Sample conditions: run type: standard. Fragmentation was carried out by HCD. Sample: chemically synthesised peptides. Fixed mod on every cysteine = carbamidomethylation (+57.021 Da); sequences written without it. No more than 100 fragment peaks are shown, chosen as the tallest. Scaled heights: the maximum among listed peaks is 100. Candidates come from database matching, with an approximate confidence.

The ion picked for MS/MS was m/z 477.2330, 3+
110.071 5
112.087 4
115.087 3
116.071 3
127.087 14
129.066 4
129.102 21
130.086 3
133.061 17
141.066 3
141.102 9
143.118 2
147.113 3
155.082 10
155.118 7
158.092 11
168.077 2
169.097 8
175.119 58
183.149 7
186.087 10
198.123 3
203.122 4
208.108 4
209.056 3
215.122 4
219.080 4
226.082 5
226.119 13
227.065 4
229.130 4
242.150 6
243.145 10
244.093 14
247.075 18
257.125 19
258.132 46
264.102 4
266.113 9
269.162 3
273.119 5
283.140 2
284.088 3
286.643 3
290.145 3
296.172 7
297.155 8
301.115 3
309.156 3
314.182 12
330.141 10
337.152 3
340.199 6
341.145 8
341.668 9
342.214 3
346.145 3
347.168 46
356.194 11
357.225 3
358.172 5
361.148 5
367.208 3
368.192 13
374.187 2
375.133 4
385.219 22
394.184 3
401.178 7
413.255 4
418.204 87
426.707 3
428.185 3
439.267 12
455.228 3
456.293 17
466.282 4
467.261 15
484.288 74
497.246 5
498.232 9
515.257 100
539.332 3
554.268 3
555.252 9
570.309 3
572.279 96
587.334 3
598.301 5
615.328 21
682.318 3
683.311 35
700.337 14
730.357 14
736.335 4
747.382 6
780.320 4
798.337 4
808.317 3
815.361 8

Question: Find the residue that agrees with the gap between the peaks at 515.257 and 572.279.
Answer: It works out to 57.022, which fits glycine (G) (residue mass 57.021).

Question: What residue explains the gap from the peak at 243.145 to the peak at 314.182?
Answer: Difference 71.037, in line with alanine (A) (residue mass 71.037).

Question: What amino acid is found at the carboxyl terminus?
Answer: Arginine, R.

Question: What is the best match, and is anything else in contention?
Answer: KNAAVMDQGPAGDR
Estimated confidence: 99%

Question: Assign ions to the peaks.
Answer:
112.087  imm R-NH3
127.087  GP-CO internal
129.066  AG internal
141.102  PA-CO internal
155.082  GP internal
158.092  y1-NH3
169.097  PA internal
175.119  y1
186.087  NA internal
219.080  MD-CO internal
226.119  b2-NH3
242.150  AAV internal
243.145  b2
244.093  DQ internal
247.075  MD internal
257.125  NAA internal
258.132  y5++
273.119  y2-NH3
283.140  QGP internal
286.643  y6++
290.145  y2
296.172  b3-H2O
297.155  b3-NH3
301.115  DQG internal
314.182  b3
330.141  y3-NH3
341.145  PAGD internal
341.668  y7-H2O++
346.145  VMD internal
347.168  y3
356.194  NAAV internal
357.225  a4
367.208  b4-H2O
368.192  b4-NH3
375.133  MDQ internal
385.219  b4
401.178  y4-NH3
418.204  y4
456.293  a5
466.282  b5-H2O
467.261  b5-NH3
484.288  b5
497.246  y5-H2O
498.232  y5-NH3
515.257  y5
554.268  y6-H2O
555.252  y6-NH3
572.279  y6
587.334  a6
598.301  b6-NH3
615.328  b6
683.311  y7-NH3
700.337  y7
730.357  b7
798.337  y8-NH3
815.361  y8

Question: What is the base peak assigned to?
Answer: m/z 515.257, ion y5, the last 5 residues (PAGDR), charge 1+.

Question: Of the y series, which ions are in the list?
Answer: y1, y2, y3, y4, y5, y6, y7 and y8.